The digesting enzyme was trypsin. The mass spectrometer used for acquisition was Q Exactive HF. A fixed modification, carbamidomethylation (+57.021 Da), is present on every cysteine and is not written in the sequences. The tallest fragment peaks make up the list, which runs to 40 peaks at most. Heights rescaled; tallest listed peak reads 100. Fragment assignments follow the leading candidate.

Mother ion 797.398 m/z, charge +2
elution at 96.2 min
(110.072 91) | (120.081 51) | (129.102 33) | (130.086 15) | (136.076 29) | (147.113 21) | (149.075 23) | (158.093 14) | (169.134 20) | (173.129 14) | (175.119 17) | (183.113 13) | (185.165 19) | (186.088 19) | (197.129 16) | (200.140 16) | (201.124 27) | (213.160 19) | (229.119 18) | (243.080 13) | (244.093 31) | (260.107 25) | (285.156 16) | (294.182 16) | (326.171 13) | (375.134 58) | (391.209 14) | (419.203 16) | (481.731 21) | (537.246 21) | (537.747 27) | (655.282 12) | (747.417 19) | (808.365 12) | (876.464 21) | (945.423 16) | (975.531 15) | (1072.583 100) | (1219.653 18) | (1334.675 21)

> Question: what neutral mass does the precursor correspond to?
Subtract 1.00728 from the m/z and multiply the result by 2: 1592.781 Da.

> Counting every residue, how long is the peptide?
13 residues.

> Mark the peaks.
175.119 (y1 +R), 747.417 (y6), 876.464 (y7 +E), 975.531 (y8 +V), 1072.583 (y9 +P), 1219.653 (y10 +F), 1334.675 (y11 +D), 260.107 (b2 +MQ), 375.134 (b3 +D), 158.093 (y1-NH3), 243.080 (b2-NH3), 326.171 (int. PVE), 120.081 (imm(F))

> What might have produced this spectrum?
MQDFPVEIQLMSR [strong]

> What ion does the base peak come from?
The peak at m/z 1072.583 is the ion y9, which here means the last 9 residues (PVEIQLMSR), charge 1+.